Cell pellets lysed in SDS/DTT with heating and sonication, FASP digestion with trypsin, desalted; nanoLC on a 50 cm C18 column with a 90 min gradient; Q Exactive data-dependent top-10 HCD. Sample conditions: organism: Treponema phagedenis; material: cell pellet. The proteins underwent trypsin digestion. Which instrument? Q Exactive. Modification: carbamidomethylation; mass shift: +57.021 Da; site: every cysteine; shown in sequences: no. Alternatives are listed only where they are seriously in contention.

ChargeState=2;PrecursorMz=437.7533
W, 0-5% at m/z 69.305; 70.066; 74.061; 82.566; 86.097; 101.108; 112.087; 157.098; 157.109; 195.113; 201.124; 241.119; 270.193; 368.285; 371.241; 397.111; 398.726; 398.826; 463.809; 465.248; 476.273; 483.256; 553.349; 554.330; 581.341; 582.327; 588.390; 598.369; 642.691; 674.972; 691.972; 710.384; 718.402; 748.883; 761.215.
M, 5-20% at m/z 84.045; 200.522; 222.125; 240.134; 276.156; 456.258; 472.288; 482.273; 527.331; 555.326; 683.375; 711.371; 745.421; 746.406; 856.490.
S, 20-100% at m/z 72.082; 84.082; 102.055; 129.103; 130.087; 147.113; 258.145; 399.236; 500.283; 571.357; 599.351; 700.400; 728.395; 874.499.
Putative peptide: RLETVEK
P(correct): 99%
Elemental formula: C37H67N11O13
Matched intensity: 87%
Bonds covered: 6 of 6
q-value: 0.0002
Protein: Ribonuclease Y (rny, A0A0B7GVG2)
Location: 99-105
Residues whose order the peaks leave open: none
Annotated peaks:
  147.113 y1
  276.156 y2
  476.273 y4
  718.402 y6
  270.193 b2
  399.236 b3
  500.283 b4
  599.351 b5
  728.395 b6
  129.103 y1-H2O
  130.087 y1-NH3
  258.145 y2-H2O
  482.273 b4-H2O
  483.256 b4-NH3
  581.341 b5-H2O
  582.327 b5-NH3
  710.384 b6-H2O
  711.371 b6-NH3
  371.241 a3
  472.288 a4
  571.357 a5
  700.400 a6
  874.499 p
  201.124 int(TV)
  72.082 immonium V
  74.061 immonium T
  84.045 immonium E-H2O
  84.082 immonium K-NH3
  86.097 immonium L/I
  101.108 immonium K
  102.055 immonium E
  112.087 immonium R-NH3